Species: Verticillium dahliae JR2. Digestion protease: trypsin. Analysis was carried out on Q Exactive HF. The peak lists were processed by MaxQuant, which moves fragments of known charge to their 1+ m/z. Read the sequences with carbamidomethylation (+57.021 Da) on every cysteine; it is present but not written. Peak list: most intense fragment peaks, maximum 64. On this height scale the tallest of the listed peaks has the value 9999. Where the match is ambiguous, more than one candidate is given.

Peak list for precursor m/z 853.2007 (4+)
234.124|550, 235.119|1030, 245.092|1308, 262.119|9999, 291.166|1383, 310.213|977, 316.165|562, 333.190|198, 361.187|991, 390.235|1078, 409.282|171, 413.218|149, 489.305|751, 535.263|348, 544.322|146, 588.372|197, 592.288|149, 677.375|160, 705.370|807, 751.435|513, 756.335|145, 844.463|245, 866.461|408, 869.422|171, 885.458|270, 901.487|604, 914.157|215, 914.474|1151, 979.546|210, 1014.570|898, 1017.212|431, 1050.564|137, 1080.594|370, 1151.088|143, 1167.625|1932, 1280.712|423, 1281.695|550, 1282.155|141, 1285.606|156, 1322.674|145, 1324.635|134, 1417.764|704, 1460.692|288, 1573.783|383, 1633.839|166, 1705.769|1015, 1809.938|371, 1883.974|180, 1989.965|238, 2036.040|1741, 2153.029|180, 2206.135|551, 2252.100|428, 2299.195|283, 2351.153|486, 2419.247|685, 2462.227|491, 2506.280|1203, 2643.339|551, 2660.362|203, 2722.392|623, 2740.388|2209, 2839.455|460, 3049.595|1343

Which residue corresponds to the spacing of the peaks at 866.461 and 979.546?
The spacing comes out at 113.085. That corresponds to leucine or isoleucine (L/I), residue mass 113.084.

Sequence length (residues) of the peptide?
Length: 32 residues.

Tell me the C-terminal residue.
Lysine, written K.

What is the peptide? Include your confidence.
  FNVPIVPHSGGVGLPEYTQHLSTIDYVVVSGK [99%]

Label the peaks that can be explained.
b2 262.12
y26 2740.39
y11 1167.63
y18 2036.04
y3 291.17
y29 3049.60
b2-NH3 245.09
y24 2506.28
y4 390.24
internal PH 235.12
b3 361.19
internal VPI 310.21
y5 489.31
y13 1417.76
y23 2419.25
y26-H2O 2722.39
y20 2206.14
y25 2643.34
a2 234.12
y7 751.44
y27 2839.46
y29 3+ 1017.21
y12 1280.71
y8 866.46
y16 1809.94
y10 1080.59
internal PHSGGV 535.26
y9 979.55
a3 333.19
y6 588.37
internal VPIV 409.28
internal PIVPH 544.32
internal PEYTQH 756.34

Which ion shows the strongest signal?
Peak at m/z 262.119, assigned b2: the first 2 residues (FN), charge 1+.

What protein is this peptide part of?
Mandelate racemase/muconate lactonizing enzyme C-terminal domain-containing protein (BJF96_g3014, A0A2J8F7A9), residues 350 to 381.

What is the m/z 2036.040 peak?
The peak at m/z 2036.040 is assigned to y18, which represents the last 18 residues (PEYTQHLSTIDYVVVSGK), charge 1+.

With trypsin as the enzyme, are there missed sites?
No, none.